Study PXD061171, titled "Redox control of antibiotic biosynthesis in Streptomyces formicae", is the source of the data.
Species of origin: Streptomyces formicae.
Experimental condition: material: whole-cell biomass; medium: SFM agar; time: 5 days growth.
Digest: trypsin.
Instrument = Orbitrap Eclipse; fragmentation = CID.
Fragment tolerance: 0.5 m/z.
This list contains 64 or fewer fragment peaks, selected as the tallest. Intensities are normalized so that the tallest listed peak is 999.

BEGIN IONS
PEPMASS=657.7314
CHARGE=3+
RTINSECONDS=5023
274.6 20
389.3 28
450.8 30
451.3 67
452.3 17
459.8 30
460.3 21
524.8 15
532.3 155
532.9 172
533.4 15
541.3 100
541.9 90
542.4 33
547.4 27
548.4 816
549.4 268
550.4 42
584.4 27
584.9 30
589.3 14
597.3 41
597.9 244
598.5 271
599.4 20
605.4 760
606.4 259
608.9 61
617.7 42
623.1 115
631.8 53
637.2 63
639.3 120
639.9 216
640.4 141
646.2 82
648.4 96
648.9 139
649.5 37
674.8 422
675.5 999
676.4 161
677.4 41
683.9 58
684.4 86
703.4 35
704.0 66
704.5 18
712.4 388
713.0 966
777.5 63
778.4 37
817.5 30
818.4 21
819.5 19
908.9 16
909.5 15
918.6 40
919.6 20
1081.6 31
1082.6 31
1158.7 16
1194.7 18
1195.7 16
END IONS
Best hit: [TMTpro]-TLGLQTYLTAGPK[TMTpro]
Certainty: 99%
Next best: none in contention
Matched intensity: 49%
Backbone bonds with an ion: 8 of 12
From protein: Ribosome-binding ATPase YchF (ychF, A0ABY3WKI1)
Species: Streptomyces formicae
Measured neutral mass: 1970.172 Da
Order taken from the database: T1-Q5
Peak assignments: 451.3: y1, 548.4: y2, 605.4: y3, 777.5: y5, 389.3: y5^2, 817.5: b5, 918.6: b6, 459.8: b6^2, 1081.6: b7, 541.3: b7^2, 1194.7: b8, 597.9: b8^2, 648.4: b9^2, 683.9: b10^2, 712.4: b11^2, 450.8: b6-H2O^2, 532.3: b7-H2O^2, 639.3: b9-H2O^2, 674.8: b10-H2O^2, 703.4: b11-H2O^2, 452.3: y1 isotope, 549.4: y2 isotope, 606.4: y3 isotope, 778.4: y5 isotope, 919.6: b6 isotope, 1195.7: b8 isotope